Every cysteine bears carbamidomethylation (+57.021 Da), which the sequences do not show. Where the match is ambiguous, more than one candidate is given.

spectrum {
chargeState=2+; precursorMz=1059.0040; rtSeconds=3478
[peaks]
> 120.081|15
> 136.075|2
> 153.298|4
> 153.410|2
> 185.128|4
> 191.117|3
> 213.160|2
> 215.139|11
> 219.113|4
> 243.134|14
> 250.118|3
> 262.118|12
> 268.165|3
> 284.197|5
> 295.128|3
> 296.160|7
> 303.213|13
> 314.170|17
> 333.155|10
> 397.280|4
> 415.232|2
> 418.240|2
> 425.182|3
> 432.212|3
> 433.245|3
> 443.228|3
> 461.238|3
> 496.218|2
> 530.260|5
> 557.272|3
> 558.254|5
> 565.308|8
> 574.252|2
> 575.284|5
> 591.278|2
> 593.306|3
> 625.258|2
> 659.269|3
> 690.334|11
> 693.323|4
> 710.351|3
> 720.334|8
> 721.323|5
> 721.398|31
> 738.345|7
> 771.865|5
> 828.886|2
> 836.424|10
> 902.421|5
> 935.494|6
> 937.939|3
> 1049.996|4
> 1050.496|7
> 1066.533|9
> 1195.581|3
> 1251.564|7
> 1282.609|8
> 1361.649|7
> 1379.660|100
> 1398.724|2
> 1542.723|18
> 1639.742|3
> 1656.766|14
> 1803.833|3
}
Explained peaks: y12 1379.660; y6 721.398; y13 1542.723; b3 314.170; imm(F) 120.081; y14 1656.766; b2 243.134; y2 303.213; internal FN 262.118; y12++ 690.334; a2 215.139; y7 836.424; internal AFN 333.155; y9 1066.533; y4 565.308; y11 1282.609; b6-H2O 720.334; b6 738.345; b3-H2O 296.160; parent-NH3++ 1050.496; y12-H2O 1361.649; y8 935.494; b5 575.284; y13++ 771.865; b6-NH3 721.323; y15++ 902.421; b5-NH3 558.254; parent-H2O++ 1049.996; internal LA 185.128; internal AF 219.113; b4-H2O 443.228; y10 1195.581; y16++ 937.939; b5-H2O 557.272; internal AF-CO 191.117; internal FNY 425.182; y15 1803.833; a4 433.245; internal PSEMVN(deam) 659.269; y14-NH3 1639.742; b4 461.238; a6 710.351; internal AFNY 496.218; imm(Y) 136.075; y3 418.240; y14++ 828.886
Candidate peptides:
1. ELAFNYPSEMVN(deam)GVFDRK | high, 99%
Mods: deamidation on N12
Elemental formula: C95H141N23O30S
Protein match: Cupin type-1 domain-containing protein (LOC100787186, I1L860)
Measured neutral mass: 2115.993 Da
Order taken from the database: E1-L2, G13-V14, R17-K18

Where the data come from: Enzyme: trypsin. Instrument used: Orbitrap Exploris 480. Fragmentation used: HCD.